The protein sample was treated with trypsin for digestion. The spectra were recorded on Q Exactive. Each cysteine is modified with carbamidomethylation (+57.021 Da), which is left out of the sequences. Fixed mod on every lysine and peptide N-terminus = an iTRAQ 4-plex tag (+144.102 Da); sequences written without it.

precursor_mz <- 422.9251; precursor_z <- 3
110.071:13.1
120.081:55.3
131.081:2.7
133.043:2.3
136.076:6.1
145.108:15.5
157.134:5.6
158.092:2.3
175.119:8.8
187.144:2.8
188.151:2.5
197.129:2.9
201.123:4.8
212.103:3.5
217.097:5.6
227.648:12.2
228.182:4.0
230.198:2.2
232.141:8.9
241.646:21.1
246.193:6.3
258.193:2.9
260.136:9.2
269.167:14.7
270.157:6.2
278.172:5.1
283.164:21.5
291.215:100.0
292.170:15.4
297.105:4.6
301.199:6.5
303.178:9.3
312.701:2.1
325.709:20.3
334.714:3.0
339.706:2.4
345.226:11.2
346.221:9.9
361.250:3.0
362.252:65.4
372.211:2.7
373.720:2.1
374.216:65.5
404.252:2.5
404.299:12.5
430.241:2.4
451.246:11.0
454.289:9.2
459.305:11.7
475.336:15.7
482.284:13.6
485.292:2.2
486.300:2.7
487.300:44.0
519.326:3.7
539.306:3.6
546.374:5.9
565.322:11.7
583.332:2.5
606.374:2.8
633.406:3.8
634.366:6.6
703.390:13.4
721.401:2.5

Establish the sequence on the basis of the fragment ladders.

Precursor: m/z 422.9251; charge: 3+; neutral mass: 1265.753 Da.

y ladder, starting at 19.018 for water plus a proton, read from the C-terminus:
y1 291.215: +272.197 = K(+144.10)
y2 362.252: +71.037 = A
y3 475.336: +113.084 = L/I
y4 546.374: +71.038 = A
y5 633.406: +87.032 = S
From the final y ion to the whole peptide (MH+): 633.35 = an unresolved gap

b ladder, starting at 1.007 for a proton, read from the N-terminus:
b1 232.141: +231.134 = S with the terminal +144.10
b2 303.178: +71.037 = A
b3 374.216: +71.038 = A
b4 487.300: +113.084 = L/I
b5 634.366: +147.066 = F
b6 721.401: +87.035 = S

The peptide SAALFSAIAK is the match, with a theoretical mass of 1265.759 Da. The masses do not tell L from I, so that choice is not read from the ladders.

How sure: 99%
What each peak is:
ion	m/z
y1 +K	291.215
y2 +A	362.252
y3 +I	475.336
y4 +A	546.374
y5 +S	633.406
b1 +S	232.141
b2 +A	303.178
b3 +A	374.216
b4 +L	487.300
b5 +F	634.366
b6 +S	721.401
y2-NH3	345.226
b6-H2O	703.390
a3	346.221
a4	459.305
a5	606.374
imm. F	120.081
whole tag	145.108